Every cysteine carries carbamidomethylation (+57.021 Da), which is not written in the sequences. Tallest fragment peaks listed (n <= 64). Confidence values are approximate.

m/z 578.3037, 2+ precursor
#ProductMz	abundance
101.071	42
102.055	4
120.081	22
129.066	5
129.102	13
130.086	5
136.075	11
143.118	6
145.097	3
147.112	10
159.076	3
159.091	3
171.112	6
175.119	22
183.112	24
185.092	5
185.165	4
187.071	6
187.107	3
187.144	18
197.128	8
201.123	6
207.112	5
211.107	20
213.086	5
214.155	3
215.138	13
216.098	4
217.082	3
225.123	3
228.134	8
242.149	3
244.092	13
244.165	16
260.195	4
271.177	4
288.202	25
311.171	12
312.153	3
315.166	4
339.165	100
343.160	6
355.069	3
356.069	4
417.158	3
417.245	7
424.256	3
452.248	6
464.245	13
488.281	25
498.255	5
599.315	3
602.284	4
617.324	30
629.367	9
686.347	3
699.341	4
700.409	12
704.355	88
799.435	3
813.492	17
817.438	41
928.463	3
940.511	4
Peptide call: (-17.03)-QVQLSEAEIR (confidence 99%)
PTMs: cyclisation to pyroglutamate on the N-terminus
Molecular formula: C49H82N14O18
Theoretical neutral mass: 1154.5932 Da
Precursor mass error: -0.3 ppm
Cleavages seen: 8 of 9
Neutral mass: 1154.593 Da
Peak annotations:
imm Q	101.071
imm E	102.055
y1	175.119
a2	183.112
int LS	201.123
b2	211.107
int QL-CO	214.155
int SE	217.082
int VQ	228.134
int QL	242.149
y2-NH3	271.177
y2	288.202
a3	311.171
b3	339.165
int SEAE	417.158
y3	417.245
a4	424.256
b4	452.248
y8-H2O^2	464.245
y4	488.281
y5-H2O	599.315
y5	617.324
y6-H2O	686.347
y6	704.355
y7-H2O	799.435
y7	817.438
y8-NH3	928.463

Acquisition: The sample material stems from Marchantia polymorpha. The sample: run type: fraction series; material: thallus with rhizoids; pooled conditions: Tak-1, Tak-2, Mpfer-1, Mpmri-1; extract: strong cation exchange fractionation; fraction: SCX fraction 5. Proteins were digested with trypsin. Peptides were fragmented with HCD and the spectra were recorded on Q Exactive Plus.